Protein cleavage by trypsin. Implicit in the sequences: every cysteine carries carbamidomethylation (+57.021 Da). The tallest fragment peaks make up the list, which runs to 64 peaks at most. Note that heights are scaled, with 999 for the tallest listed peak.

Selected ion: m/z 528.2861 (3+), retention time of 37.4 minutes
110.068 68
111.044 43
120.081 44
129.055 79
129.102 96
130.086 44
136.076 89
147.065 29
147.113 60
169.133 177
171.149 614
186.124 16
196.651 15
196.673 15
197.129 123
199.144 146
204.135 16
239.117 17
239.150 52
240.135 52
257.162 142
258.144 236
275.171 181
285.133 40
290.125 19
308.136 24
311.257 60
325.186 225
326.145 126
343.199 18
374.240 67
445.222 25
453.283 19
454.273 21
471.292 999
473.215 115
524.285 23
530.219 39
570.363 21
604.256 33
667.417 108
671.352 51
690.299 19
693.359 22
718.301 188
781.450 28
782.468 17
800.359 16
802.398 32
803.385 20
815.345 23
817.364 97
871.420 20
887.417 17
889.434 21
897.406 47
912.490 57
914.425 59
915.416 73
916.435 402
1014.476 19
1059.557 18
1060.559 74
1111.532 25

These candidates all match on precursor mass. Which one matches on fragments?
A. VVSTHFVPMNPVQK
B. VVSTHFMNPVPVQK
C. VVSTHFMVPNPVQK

VVSTHFMNPVPVQK, choice B. Matched b and y ions by option: 9 for A, 14 for B and 11 for C.

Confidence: confident
Peaks accounted for: imm. F 120.08 | y1-18 129.10 | y1-17 130.09 | y1 147.11 | PV-28 internal 169.13 | a2 171.15 | PV internal 197.13 | b2 199.14 | y2-18 257.16 | y2-17 258.14 | y2 275.17 | HF internal 285.13 | STH-18 internal 308.14 | PVQ internal 325.19 | STH internal 326.15 | y3 374.24 | y4-18 453.28 | y4-17 454.27 | y4 471.29 | STHF internal 473.22 | b5 524.29 | HFMN internal 530.22 | y5 570.36 | y6 667.42 | b6 671.35 | y7 781.45 | b7 802.40 | y8 912.49 | b8 916.44 | y9 1059.56